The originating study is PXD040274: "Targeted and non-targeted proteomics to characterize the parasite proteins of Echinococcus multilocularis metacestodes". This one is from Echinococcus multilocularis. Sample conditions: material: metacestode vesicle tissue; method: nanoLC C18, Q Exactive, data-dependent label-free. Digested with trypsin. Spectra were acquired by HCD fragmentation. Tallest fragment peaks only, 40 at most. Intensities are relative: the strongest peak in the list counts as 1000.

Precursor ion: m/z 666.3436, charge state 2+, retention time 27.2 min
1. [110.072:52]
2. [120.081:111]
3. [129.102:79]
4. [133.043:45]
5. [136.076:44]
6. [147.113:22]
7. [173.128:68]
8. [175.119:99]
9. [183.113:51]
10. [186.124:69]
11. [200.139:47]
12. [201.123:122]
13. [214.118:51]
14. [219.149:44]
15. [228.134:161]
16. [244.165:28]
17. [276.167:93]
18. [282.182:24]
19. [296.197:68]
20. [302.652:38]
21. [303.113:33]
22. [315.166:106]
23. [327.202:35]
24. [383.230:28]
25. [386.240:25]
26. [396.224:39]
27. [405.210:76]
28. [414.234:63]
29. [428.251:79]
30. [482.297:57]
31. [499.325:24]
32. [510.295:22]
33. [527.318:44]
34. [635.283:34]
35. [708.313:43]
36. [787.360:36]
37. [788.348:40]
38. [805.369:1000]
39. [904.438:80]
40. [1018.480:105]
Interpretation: LSLNVPSTDETR
Probability correct: 0.99
Could also be: nothing close
Modifications: none | Precursor mass error: -0.2 ppm | Matched intensity: 79% | Backbone bonds with an ion: 8 of 11 | From protein: Ezrin (EmuJ_000517000, A0A068Y6H9) | Taxon: Echinococcus multilocularis | Measured neutral mass: 1330.673 Da
Assigned peaks: 173.128 a2; 175.119 y1; 183.113 b2-H2O; 186.124 NV-CO internal; 200.139 LN-CO internal; 201.123 b2; 214.118 NV internal; 228.134 LN internal; 276.167 y2; 296.197 b3-H2O; 315.166 SLN internal; 327.202 LNV internal; 405.210 y3; 414.234 SLNV internal; 428.251 b4; 499.325 a5; 510.295 b5-NH3; 527.318 b5; 708.313 y6; 787.360 y7-H2O; 788.348 y7-NH3; 805.369 y7; 904.438 y8; 1018.480 y9